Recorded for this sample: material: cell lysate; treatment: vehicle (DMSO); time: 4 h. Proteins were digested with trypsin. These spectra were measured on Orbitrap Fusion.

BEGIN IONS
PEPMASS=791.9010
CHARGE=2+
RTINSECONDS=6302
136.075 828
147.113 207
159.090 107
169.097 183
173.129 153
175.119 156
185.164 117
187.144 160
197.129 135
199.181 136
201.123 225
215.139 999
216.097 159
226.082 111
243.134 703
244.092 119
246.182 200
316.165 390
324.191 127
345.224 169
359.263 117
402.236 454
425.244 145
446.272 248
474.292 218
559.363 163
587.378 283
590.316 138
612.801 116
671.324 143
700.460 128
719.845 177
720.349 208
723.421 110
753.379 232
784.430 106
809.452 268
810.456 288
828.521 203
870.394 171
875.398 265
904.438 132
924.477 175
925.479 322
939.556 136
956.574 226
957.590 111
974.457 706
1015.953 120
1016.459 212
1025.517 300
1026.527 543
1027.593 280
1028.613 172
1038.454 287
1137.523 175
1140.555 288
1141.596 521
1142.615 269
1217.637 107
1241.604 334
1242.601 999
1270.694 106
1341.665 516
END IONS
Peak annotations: y1 175.119, y3 345.224, y4 446.272, y5 559.363, y7 809.452, y8 924.477, y9 1025.517, y10 1140.555, y11 1241.604, b2 243.134, b10 1137.523, b3-H2O 324.191, b4-H2O 425.244, a2 215.139, imm Y 136.075
Peptide call: EIVTDTDSYLTGLR
Match probability: 99%
Other candidates: none
Mods: none
Explained intensity: 31%
Bond coverage: 10 of 13
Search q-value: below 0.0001
Protein: Bacterial type II secretion system protein E domain-containing protein (CLOSTASPAR_01713, C0CXJ0)
Protein positions: 180-193
Taxon: [Clostridium] asparagiforme